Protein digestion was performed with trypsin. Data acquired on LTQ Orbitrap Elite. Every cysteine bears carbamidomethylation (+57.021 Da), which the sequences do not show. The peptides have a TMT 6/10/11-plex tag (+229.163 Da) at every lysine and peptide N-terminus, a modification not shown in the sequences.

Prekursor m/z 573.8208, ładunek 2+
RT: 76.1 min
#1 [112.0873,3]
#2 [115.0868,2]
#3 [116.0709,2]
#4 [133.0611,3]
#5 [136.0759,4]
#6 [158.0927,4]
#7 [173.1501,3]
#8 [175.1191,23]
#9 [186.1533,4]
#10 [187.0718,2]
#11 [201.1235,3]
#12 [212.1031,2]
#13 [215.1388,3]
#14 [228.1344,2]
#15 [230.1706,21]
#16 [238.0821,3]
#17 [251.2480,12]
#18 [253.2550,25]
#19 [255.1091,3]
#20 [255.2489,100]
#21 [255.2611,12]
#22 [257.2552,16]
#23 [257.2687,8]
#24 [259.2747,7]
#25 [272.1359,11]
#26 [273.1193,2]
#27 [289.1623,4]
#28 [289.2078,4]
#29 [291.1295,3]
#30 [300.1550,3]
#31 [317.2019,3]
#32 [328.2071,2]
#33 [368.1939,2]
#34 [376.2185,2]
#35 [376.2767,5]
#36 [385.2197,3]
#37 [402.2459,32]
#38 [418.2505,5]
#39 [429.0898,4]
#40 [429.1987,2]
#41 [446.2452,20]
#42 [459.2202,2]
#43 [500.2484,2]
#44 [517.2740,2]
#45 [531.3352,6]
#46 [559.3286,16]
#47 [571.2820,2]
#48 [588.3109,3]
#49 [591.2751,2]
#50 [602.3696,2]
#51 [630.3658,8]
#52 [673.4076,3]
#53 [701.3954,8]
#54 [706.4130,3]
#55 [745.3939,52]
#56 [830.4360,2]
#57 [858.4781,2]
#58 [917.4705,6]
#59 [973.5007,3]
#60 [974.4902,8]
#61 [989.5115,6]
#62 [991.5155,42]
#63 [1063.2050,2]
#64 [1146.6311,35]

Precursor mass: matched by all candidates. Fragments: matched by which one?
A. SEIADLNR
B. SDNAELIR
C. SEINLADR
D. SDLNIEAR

A.

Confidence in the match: 99%
Annotation: 112.0873 (R-NH3 immonium) | 158.0927 (y1-NH3) | 175.1191 (y1) | 230.1706 (whole tag) | 272.1359 (y2-NH3) | 289.1623 (y2) | 289.2078 (a1) | 300.1550 (internal IAD) | 317.2019 (b1) | 385.2197 (y3-NH3) | 402.2459 (y3) | 418.2505 (a2) | 429.1987 (internal EIAD) | 446.2452 (b2) | 500.2484 (y4-NH3) | 517.2740 (y4) | 531.3352 (a3) | 559.3286 (b3) | 571.2820 (y5-NH3) | 588.3109 (y5) | 602.3696 (a4) | 630.3658 (b4) | 701.3954 (y6) | 745.3939 (b5) | 830.4360 (y7) | 858.4781 (b6) | 1146.6311 (parent)